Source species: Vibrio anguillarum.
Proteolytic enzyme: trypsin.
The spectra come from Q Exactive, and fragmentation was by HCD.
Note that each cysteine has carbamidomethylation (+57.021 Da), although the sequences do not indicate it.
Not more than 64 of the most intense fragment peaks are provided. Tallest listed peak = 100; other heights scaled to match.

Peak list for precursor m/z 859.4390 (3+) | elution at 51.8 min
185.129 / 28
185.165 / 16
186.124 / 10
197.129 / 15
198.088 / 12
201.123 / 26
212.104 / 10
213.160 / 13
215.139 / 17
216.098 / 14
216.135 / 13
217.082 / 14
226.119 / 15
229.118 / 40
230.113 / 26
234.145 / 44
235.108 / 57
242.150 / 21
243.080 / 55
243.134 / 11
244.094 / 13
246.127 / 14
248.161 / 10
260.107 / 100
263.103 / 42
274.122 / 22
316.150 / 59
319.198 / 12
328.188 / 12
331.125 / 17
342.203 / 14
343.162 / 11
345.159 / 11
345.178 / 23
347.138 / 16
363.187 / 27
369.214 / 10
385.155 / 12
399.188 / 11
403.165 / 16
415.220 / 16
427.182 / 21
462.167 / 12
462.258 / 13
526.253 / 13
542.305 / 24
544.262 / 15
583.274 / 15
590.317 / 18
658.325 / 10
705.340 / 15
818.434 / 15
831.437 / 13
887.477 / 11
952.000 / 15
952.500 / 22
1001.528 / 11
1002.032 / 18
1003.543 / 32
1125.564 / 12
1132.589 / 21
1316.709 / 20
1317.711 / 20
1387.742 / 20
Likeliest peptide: MQSDLVELCLAALEGKLDQVESK [confident]
PTMs: only the fixed ones | Elemental formula: C109H186N28O39S2 | Monoisotopic mass: 2575.2873 Da | Precursor mass error: +3.0 ppm | Share of listed intensity explained: 54% | Protein: Phosphoribosylamine--glycine ligase (purD, A0AAW4ART4) | Protein's organism: Vibrio anguillarum
Annotation:
m/z 216.135: y2-H2O
m/z 234.145: y2
m/z 243.080: b2-NH3
m/z 260.107: b2
m/z 316.150: int SDL
m/z 328.188: int DLV
m/z 331.125: int QSD
m/z 342.203: int LVE
m/z 343.162: int DQV
m/z 345.159: int CLA
m/z 345.178: y3-H2O
m/z 347.138: b3
m/z 363.187: y3
m/z 385.155: int ELC-H2O
m/z 403.165: int ELC
m/z 415.220: int SDLV
m/z 462.167: b4
m/z 462.258: y4
m/z 590.317: y5
m/z 705.340: y6
m/z 818.434: y7
m/z 887.477: y16++
m/z 952.000: y17++
m/z 952.500: y17++ 13C
m/z 1001.528: y18++
m/z 1002.032: y18++ 13C
m/z 1003.543: y9
m/z 1132.589: y10
m/z 1316.709: y12
m/z 1317.711: y12 13C
m/z 1387.742: y13